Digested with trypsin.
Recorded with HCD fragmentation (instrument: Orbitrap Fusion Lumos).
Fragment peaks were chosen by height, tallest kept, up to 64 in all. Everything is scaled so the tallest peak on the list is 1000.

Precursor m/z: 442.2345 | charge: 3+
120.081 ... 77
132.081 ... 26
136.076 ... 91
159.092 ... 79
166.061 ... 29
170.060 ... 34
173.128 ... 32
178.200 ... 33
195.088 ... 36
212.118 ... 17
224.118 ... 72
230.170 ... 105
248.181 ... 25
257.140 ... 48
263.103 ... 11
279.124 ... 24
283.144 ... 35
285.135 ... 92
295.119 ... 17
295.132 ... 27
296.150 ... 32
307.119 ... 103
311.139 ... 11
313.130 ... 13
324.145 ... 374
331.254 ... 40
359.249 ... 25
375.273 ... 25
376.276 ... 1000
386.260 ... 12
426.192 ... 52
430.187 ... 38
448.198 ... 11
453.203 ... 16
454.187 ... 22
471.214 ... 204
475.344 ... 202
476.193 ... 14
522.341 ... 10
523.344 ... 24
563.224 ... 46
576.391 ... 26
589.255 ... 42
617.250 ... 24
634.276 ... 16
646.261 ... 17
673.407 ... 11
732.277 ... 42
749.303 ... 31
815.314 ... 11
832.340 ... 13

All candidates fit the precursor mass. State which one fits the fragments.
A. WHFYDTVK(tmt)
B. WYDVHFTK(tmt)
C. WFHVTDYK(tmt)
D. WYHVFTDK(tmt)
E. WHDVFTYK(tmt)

Answer: A

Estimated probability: 99%
Identified fragments:
- y1 +K(tmt), 376.28
- y2 +V, 475.34
- y3 +T, 576.39
- b2 +WH, 324.15
- b3 +F, 471.21
- b4 +Y, 634.28
- b5 +D, 749.30
- y1-NH3, 359.25
- y4-H2O, 673.41
- b3-H2O, 453.20
- b6-H2O, 832.34
- a2, 296.15
- int HF-CO, 257.14
- int FY-CO, 283.14
- int HF, 285.14
- int FY, 311.14
- int HFY, 448.20
- int HFYD, 563.22
- imm(F), 120.08
- imm(Y), 136.08
- imm(W), 159.09
- whole tag, 230.17